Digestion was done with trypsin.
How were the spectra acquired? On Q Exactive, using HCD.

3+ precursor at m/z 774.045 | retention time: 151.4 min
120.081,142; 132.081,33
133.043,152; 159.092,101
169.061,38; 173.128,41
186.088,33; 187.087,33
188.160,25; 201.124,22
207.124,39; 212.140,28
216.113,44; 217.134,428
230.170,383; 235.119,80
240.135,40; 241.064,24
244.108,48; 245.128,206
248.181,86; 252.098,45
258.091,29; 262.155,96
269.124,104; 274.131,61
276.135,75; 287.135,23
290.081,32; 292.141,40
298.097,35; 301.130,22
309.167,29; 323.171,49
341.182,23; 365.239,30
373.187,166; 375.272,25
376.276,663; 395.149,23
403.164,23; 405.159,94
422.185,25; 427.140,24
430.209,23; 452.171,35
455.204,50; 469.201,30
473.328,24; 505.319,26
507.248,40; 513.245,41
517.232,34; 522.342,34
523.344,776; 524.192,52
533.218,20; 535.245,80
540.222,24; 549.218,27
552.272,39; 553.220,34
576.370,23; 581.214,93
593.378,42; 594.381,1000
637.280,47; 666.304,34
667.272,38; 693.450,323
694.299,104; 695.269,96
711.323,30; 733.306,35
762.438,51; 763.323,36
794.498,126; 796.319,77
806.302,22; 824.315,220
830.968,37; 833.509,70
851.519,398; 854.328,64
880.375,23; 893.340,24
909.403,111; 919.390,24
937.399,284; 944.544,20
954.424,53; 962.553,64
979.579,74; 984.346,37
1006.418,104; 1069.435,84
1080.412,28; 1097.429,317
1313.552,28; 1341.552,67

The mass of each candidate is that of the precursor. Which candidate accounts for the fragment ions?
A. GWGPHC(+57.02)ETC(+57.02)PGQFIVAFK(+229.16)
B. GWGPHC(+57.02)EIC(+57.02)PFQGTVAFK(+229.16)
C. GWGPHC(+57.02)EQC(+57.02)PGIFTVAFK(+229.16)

B fits best. Matching b and y ions: 9 for A, 17 for B and 10 for C.

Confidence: 0.99
Labelled peaks: 120.081 imm F; 133.043 imm C(cam); 159.092 imm W; 173.128 internal TV-CO; 186.088 internal QG; 201.124 internal TV; 207.124 internal PH-CO; 216.113 a2; 217.134 internal PF-CO; 230.170 cleaved tag; 235.119 internal PH; 244.108 b2; 245.128 internal PF; 258.091 internal C(+57.02)P; 269.124 internal QGT-H2O; 276.135 internal FQ; 287.135 internal QGT; 290.081 internal C(+57.02)E; 292.141 internal GPH; 298.097 internal HC(+57.02); 301.130 b3; 373.187 internal PFQ; 376.276 y1; 395.149 internal PHC(+57.02); 403.164 internal C(+57.02)EI; 405.159 internal C(+57.02)PF; 427.140 internal HC(+57.02)E; 430.209 internal PFQG; 452.171 internal GPHC(+57.02); 469.201 b8++; 507.248 a5; 517.232 b5-H2O; 523.344 y2; 524.192 internal PHC(+57.02)E; 533.218 internal C(+57.02)PFQ; 535.245 b5; 540.222 internal HC(+57.02)EI; 549.218 b9++; 576.370 y3-H2O; 594.381 y3; 637.280 internal PHC(+57.02)EI; 693.450 y4; 695.269 b6; 794.498 y5; 796.319 a7; 806.302 b7-H2O; 824.315 b7; 833.509 y6-H2O; 851.519 y6; 909.403 a8; 919.390 b8-H2O; 937.399 b8; 962.553 y7-NH3; 979.579 y7; 1069.435 a9; 1097.429 b9; 1313.552 a11; 1341.552 b11